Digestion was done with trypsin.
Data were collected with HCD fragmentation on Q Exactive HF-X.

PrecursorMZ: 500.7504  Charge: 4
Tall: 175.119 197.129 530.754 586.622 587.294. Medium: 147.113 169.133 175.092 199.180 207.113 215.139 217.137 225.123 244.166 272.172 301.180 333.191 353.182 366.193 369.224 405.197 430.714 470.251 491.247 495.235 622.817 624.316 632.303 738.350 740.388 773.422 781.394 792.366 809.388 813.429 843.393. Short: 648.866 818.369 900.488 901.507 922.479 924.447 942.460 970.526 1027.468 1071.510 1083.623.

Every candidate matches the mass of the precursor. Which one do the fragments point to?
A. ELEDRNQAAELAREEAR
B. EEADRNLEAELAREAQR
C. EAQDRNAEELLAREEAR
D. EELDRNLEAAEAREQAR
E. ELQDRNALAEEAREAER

Which one? E, ELQDRNALAEEAREAER.

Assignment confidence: 0.99
Marked peaks:
175.119	y1+
215.139	a2+
225.123	b2-H2O+
353.182	b3-H2O+
366.193	y6++
405.197	b7-H2O++
430.714	y7++
495.235	y8++
530.754	y9++
586.622	y15+++
587.294	y10++
622.817	y11++
624.316	y16+++
738.350	b6-H2O+
809.388	b7-H2O+
843.393	y7-NH3+
922.479	b8-H2O+